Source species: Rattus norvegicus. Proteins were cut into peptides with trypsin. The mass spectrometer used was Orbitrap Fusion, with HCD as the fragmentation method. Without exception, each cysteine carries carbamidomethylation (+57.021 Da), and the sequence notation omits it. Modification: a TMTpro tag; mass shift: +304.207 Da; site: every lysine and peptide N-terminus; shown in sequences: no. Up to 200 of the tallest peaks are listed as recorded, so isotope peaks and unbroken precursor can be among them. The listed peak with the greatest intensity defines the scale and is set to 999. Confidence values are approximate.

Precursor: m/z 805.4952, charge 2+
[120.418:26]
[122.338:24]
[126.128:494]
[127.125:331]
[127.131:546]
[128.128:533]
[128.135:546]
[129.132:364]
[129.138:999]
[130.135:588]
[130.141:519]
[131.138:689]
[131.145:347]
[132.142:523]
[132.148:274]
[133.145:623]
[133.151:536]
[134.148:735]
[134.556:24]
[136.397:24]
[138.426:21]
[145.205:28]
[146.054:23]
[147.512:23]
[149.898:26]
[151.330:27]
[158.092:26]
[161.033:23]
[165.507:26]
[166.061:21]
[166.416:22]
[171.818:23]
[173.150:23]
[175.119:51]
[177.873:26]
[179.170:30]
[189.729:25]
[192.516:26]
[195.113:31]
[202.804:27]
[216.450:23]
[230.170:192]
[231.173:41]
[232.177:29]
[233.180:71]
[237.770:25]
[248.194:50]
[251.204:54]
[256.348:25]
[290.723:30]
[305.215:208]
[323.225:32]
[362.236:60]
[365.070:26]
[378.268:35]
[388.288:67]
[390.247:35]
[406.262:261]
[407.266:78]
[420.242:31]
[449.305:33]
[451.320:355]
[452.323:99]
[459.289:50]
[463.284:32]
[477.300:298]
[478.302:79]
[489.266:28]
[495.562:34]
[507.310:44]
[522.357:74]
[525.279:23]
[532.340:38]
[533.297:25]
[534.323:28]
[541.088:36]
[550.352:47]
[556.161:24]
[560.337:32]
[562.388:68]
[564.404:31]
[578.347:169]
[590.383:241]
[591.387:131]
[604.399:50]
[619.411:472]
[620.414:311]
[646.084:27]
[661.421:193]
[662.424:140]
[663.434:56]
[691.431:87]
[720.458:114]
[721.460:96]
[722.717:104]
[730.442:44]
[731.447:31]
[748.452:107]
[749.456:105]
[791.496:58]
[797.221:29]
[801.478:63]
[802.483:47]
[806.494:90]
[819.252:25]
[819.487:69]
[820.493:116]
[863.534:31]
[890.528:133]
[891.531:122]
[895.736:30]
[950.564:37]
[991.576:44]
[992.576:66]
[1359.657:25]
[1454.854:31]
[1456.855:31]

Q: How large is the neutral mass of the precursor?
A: By the relation M = (m/z − 1.00728) × 2, M is 1608.976 Da.

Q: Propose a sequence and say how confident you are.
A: TALASAATPAK - 0.99

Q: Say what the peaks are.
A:
  126.128 tag reporter
  127.125 tag reporter
  127.131 tag reporter
  128.128 tag reporter
  128.135 tag reporter
  129.132 tag reporter
  129.138 tag reporter
  130.135 tag reporter
  130.141 tag reporter
  131.138 tag reporter
  131.145 tag reporter
  132.142 tag reporter
  132.148 tag reporter
  133.145 tag reporter
  133.151 tag reporter
  134.148 tag reporter
  305.215 tag ion
  378.268 a1
  406.262 b1
  407.266 b1 13C
  449.305 a2
  451.320 y1
  452.323 y1 13C
  459.289 b2-H2O
  477.300 b2
  478.302 b2 13C
  522.357 y2
  562.388 a3
  590.383 b3
  591.387 b3 13C
  619.411 y3
  620.414 y3 13C
  661.421 b4
  662.424 b4 13C
  720.458 y4
  721.460 y4 13C
  730.442 b5-H2O
  731.447 b5-H2O 13C
  748.452 b5
  749.456 b5 13C
  791.496 y5
  801.478 b6-H2O
  802.483 b6-H2O 13C
  819.487 b6
  890.528 b7
  891.531 b7 13C
  991.576 b8

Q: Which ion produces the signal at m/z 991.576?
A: The m/z 991.576 peak is b8, meaning the first 8 residues (TALASAAT), charge 1+.

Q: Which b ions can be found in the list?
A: b1, b2, b3, b4, b5, b6, b7 and b8.

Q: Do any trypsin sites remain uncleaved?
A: No site was missed.